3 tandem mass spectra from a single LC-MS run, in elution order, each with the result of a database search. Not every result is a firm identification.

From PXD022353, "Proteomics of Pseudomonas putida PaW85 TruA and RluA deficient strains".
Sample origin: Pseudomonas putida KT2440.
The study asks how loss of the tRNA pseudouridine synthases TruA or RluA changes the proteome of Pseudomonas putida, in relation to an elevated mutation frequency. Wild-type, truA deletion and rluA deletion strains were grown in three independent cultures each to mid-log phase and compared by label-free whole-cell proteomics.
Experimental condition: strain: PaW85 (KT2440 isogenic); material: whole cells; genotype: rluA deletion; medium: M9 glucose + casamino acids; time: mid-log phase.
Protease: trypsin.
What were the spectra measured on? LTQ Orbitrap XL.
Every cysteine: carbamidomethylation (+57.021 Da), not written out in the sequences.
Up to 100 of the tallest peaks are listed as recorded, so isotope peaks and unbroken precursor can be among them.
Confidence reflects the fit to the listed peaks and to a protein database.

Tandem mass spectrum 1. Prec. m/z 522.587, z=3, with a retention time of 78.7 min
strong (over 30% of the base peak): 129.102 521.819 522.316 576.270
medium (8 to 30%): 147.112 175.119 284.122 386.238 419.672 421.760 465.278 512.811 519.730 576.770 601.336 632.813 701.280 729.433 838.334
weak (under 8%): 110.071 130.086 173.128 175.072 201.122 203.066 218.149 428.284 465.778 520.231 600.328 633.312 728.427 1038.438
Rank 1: DSVIISLHCHNDR [50%] / DSVLISLHCHNDR [50%]
Observed mass: 1564.739 Da
Interpreted peaks under the best match:
y9(2+): 576.270
y8(2+): 519.730
y10(2+): 632.813
b3-H2O: 284.122
y6(2+): 419.672
y5: 701.280
y1: 175.119
y9(2+)+i: 576.770
y6: 838.334
immonium H: 110.071
y10(2+)+i: 633.312
a2: 175.072
internal IS: 201.122
y8(2+)+i: 520.231
internal IS-CO: 173.128
b2: 203.066

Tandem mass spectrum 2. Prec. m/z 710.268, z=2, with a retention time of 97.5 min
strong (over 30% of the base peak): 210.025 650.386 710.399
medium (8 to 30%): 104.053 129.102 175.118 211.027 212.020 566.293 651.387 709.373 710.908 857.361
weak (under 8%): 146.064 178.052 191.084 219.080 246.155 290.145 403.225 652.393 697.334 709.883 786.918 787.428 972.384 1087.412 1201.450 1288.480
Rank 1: MSNDDCMYLDR [99%]
Mods: only the fixed ones | Theoretical neutral mass: 1418.5265 Da | Cleavages seen: 10 of 10 | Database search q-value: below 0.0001 | Protein's organism: Pseudomonas putida | Observed mass: 1418.521 Da
Interpreted peaks:
immonium M: 104.053
y1: 175.118
y4: 566.293
y6: 857.361
y8: 1087.412
y10: 1288.480
y5: 697.334
a2: 191.084
y7: 972.384
y9: 1201.450
y3: 403.225
y2: 290.145
b2: 219.080

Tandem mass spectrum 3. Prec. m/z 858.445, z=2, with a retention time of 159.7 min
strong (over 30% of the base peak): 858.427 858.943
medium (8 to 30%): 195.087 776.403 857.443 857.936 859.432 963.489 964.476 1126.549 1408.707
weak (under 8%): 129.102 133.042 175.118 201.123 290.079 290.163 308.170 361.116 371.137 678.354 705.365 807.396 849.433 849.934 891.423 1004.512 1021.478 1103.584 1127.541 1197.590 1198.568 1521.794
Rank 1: HGIGTFVLDAPATGGFR [99%]
Mods: none | Theoretical neutral mass: 1714.8791 Da | Cleavages seen: 8 of 16 | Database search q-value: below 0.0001 | Protein's organism: Pseudomonas putida | Observed mass: 1714.875 Da
Interpreted peaks:
b2: 195.087
y8: 776.403
y14: 1408.707
y10: 1004.512
prec-H2O(2+): 849.433
b3: 308.170
prec-H2O(2+)+i: 849.934
y9: 891.423
y1: 175.118
y11: 1103.584
y7: 705.365
y15: 1521.794
b3-H2O: 290.163